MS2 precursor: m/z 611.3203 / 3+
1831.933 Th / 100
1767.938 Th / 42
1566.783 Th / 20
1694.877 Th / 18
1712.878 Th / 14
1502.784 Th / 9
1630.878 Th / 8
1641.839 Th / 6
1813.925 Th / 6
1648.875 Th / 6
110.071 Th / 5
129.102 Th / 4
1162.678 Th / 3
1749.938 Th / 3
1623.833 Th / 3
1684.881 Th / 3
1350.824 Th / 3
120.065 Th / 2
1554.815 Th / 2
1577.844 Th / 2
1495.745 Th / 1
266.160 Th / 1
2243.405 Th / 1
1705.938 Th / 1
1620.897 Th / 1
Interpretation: HKATLRIARDGM(ox)STSAT - probable, 90%
Chemical formula: C74H130N26O26S; Monoisotopic mass: 1830.9370 Da; Bonds covered: 7 of 16; Protein match: Apolipoprotein B (APOB, E1BNR0); Taxon: Bos taurus; Measured neutral mass: 1830.939 Da; Stretches of unproven order: T4-D10, G11-T14
Fragment matches: 120.065 is y1 | 1495.745 is y14 | 1566.783 is y15 | 1694.877 is y16 | 266.160 is b2 | 1162.678 is b10 | 1554.815 is b14 | 1641.839 is b15 | 1712.878 is b16 | 1502.784 is y15-CH4SO | 1630.878 is y16-CH4SO | 1577.844 is b15-CH4SO | 1623.833 is b15-H2O | 1648.875 is b16-CH4SO | 1684.881 is a16 | 1831.933 is parent | 110.071 is immonium H

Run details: The biological source of the sample is Bos taurus. Protease digestion: not performed.